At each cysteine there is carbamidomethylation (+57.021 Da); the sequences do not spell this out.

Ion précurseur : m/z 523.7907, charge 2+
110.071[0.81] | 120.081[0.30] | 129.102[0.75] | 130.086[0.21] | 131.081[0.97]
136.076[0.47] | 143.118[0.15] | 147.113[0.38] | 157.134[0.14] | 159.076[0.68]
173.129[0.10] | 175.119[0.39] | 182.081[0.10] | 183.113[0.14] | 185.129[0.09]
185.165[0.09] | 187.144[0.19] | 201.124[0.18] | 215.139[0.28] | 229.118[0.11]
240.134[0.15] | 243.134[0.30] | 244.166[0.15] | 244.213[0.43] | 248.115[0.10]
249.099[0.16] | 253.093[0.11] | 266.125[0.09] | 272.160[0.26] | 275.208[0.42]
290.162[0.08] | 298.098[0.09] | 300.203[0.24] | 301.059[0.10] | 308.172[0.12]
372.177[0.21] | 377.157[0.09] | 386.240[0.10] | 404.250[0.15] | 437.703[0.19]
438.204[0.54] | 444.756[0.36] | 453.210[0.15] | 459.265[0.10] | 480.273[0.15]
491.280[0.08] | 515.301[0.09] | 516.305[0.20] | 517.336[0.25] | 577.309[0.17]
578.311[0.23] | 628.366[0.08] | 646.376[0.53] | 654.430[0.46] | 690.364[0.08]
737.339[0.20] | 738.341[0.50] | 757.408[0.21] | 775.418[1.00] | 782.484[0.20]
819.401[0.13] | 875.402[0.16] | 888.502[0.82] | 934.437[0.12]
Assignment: SALEELEKK (99%)
Modifications: none
Molecular formula: C45H79N11O17
Error: +1.2 ppm
Explained intensity: 45%
Bond coverage: 8 of 8
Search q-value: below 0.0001
Protein: Uncharacterized protein (EHI_083620, C4M946)
Position in protein: 969-977
Organism: Entamoeba histolytica
Observed mass: 1045.567 Da
Stretches of unproven order: none
Fragment matches:
110.071[0.81] ? | 120.081[0.30] ? | 129.102[0.75] y1-18 | 130.086[0.21] y1-17 | 131.081[0.97] a2
136.076[0.47] ? | 143.118[0.15] ? | 147.113[0.38] y1 | 157.134[0.14] ? | 159.076[0.68] b2
173.129[0.10] ? | 175.119[0.39] ? | 182.081[0.10] ? | 183.113[0.14] ? | 185.129[0.09] ?
185.165[0.09] ? | 187.144[0.19] ? | 201.124[0.18] ? | 215.139[0.28] ? | 229.118[0.11] ?
240.134[0.15] ? | 243.134[0.30] ? | 244.166[0.15] a3 | 244.213[0.43] ? | 248.115[0.10] ?
249.099[0.16] ? | 253.093[0.11] ? | 266.125[0.09] ? | 272.160[0.26] b3 | 275.208[0.42] y2
290.162[0.08] ? | 298.098[0.09] ? | 300.203[0.24] ? | 301.059[0.10] ? | 308.172[0.12] ?
372.177[0.21] int. LEE | 377.157[0.09] ? | 386.240[0.10] y3-18 | 404.250[0.15] y3 | 437.703[0.19] ?
438.204[0.54] ? | 444.756[0.36] y7(2+) | 453.210[0.15] ? | 459.265[0.10] ? | 480.273[0.15] y8(2+)
491.280[0.08] ? | 515.301[0.09] ? | 516.305[0.20] ? | 517.336[0.25] y4 | 577.309[0.17] ?
578.311[0.23] ? | 628.366[0.08] y5-18 | 646.376[0.53] y5 | 654.430[0.46] ? | 690.364[0.08] ?
737.339[0.20] ? | 738.341[0.50] ? | 757.408[0.21] y6-18 | 775.418[1.00] y6 | 782.484[0.20] ?
819.401[0.13] ? | 875.402[0.16] ? | 888.502[0.82] y7 | 934.437[0.12] ?

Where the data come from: Sample source (organism): Entamoeba histolytica HM-1:IMSS. Recorded for this sample: strain: HM-1:IMSS; material: trophozoites; genotype: HA-EhRacM overexpression; treatment: DSP crosslinking; medium: BIS medium; extract: anti-HA co-immunoprecipitation eluate. Digestion: trypsin. Which instrument? Orbitrap Fusion Lumos.